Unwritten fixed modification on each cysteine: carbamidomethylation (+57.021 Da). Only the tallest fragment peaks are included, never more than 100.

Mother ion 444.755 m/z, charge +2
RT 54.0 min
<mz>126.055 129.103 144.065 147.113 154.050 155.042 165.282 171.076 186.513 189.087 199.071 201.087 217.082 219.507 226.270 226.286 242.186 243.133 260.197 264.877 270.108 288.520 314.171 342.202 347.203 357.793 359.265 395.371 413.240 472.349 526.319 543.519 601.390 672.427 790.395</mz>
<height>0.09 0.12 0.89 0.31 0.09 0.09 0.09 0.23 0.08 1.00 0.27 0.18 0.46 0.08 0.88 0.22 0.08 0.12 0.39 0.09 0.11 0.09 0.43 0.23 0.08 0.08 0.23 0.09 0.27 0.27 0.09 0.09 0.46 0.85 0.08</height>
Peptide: DTAELVIK (99%)
PTMs: none
Formula: C39H69N9O14
Backbone bonds with an ion: 6 of 7
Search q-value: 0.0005
Protein's organism: Chlamydomonas reinhardtii
Stretches of unproven order: D1-T2
Ion assignments:
- a2, 189.087
- y6, 672.427
- y5, 601.390
- b2, 217.082
- int AEL, 314.171
- y2, 260.197
- y1, 147.113
- b2-H2O, 199.071
- y4, 472.349
- int AELV, 413.240
- int ELV, 342.202
- y3, 359.265
- int AE, 201.087
- int EL, 243.133
- y1-H2O, 129.103
- b3-H2O, 270.108
- y2-H2O, 242.186

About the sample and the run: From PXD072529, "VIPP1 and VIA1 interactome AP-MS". Organisms in this study: Synechocystis sp. PCC 6803 and Chlamydomonas reinhardtii. Recorded for this sample: extract: co-immunoprecipitation eluate, in-gel trypsin digest. The proteins were cleaved with trypsin. MS2 fragmentation method: HCD.